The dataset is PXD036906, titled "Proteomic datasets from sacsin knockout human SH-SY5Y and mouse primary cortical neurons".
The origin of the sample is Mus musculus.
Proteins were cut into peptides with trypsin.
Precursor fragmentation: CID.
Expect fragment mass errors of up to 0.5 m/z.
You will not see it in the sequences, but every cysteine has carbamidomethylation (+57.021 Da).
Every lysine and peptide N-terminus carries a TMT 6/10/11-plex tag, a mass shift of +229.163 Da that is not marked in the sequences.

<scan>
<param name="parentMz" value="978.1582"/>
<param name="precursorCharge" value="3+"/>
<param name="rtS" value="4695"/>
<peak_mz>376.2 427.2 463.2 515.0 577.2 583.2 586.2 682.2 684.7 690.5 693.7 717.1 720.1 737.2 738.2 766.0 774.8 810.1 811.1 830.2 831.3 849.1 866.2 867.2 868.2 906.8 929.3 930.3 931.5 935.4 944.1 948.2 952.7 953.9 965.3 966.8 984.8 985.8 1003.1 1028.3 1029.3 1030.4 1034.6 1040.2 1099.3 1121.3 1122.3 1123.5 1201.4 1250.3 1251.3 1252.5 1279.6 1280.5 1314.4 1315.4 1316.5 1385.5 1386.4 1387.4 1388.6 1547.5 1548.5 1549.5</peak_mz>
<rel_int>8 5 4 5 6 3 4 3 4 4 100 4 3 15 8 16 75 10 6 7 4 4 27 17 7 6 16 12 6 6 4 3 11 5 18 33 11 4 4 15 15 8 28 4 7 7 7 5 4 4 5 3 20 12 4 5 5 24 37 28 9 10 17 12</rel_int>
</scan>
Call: CPVMLVVGDNAPAEEGVVECNSK, almost certain
Modifications: only the fixed ones; Elemental formula: C118[13C]8H208N30[15N]2O41S3; Theoretical neutral mass: 2931.4546 Da; Bonds covered: 15 of 22; From protein: Protein NDRG4 (Ndrg4, Q8BTG7); Species: Mus musculus; Precursor neutral mass: 2931.453 Da; Stretches of unproven order: C1-V3, G8-N10, P12-E14, G16-V17
Peaks accounted for:
ion	m/z
y1	376.2
y2	463.2
y3	577.2
b3	586.2
b11++	693.7
b4	717.1
y4-NH3	720.1
y4	737.2
y4 isotope	738.2
y12++	774.8
y13++	810.1
b5	830.2
b5 isotope	831.3
y5-NH3	849.1
y5	866.2
y5 isotope	867.2
b6	929.3
b6 isotope	930.3
y6-NH3	948.2
y16++	952.7
y6	965.3
b17++	984.8
b7	1028.3
y19-H2O++	1099.3
y8	1121.3
y9	1250.3
b10	1314.4
b11	1385.5
y12	1547.5